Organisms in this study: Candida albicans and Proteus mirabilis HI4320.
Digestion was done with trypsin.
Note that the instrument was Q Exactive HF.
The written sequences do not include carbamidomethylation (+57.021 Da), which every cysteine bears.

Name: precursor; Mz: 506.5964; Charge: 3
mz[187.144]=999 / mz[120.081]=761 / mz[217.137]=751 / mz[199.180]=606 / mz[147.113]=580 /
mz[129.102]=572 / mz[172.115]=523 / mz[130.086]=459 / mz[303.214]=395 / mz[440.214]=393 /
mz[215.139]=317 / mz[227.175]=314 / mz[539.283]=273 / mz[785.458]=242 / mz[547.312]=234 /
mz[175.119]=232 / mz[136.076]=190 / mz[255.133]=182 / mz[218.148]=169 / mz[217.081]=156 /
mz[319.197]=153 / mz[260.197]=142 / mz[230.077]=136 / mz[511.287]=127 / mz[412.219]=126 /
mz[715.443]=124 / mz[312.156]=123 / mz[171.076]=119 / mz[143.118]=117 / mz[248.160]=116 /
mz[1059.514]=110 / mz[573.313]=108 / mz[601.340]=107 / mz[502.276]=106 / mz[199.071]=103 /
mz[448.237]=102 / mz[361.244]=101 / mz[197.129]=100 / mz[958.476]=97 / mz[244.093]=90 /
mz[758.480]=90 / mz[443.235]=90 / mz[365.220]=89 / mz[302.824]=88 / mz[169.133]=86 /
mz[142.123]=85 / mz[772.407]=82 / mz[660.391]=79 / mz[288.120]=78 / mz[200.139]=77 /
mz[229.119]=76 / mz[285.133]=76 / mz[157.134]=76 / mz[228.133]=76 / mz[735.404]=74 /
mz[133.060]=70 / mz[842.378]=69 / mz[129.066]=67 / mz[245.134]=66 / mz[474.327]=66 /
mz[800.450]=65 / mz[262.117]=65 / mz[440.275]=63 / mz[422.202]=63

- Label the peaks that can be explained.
  imm(F): 120.081
y1-H2O: 129.102
y1-NH3: 130.086
y1: 147.113
y2-H2O: 200.139
a2: 217.137
y2: 218.148
b2: 245.134
internal TDA: 288.120
y3: 365.220
y4: 502.276
y5: 573.313
y7: 772.407
y9: 958.476
y10: 1059.514

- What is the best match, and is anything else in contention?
    MITITDAAQAHFAK (prob. 99%)
Probable second peptide in the scan: LIDQSTAEIVETAK (3+, m/z 506.61): b2 227.175, y3 319.197, y4 448.237, y5 547.312, y6 660.391